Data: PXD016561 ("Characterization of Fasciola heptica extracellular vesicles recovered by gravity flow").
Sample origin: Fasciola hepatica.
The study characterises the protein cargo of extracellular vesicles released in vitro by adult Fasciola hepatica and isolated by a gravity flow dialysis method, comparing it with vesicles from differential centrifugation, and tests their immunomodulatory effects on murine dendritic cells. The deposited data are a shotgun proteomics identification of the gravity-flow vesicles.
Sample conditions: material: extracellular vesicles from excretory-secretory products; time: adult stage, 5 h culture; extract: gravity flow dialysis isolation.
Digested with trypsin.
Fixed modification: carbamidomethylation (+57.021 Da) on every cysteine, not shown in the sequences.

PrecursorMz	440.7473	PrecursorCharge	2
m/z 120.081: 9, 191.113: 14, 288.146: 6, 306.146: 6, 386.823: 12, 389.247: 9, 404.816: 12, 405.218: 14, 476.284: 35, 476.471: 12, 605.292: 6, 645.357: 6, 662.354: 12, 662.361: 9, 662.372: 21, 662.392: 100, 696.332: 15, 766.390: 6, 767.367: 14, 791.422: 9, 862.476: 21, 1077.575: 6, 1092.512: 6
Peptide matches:
- AFSVSLTR: 98%
Error: -1.6 ppm
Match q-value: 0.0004
From protein: C2 domain-containing protein (D915_001305, A0A4E0RXA0)
Position in protein: 173-180
Species: Fasciola hepatica
Precursor neutral mass: 879.480 Da
Order not fixed by the main ion series: A1-F2, L6-R8
Interpreted peaks:
m/z 120.081: 9 <imm F>, 191.113: 14 <?>, 288.146: 6 <?>, 306.146: 6 <b(3)+>, 386.823: 12 <?>, 389.247: 9 <y(3)+>, 404.816: 12 <?>, 405.218: 14 <b(4)+>, 476.284: 35 <y(4)+>, 476.471: 12 <?>, 605.292: 6 <?>, 645.357: 6 <y(6)-NH3+>, 662.354: 12 <?>, 662.361: 9 <?>, 662.372: 21 <?>, 662.392: 100 <y(6)+>, 696.332: 15 <?>, 766.390: 6 <?>, 767.367: 14 <?>, 791.422: 9 <?>, 862.476: 21 <?>, 1077.575: 6 <?>, 1092.512: 6 <?>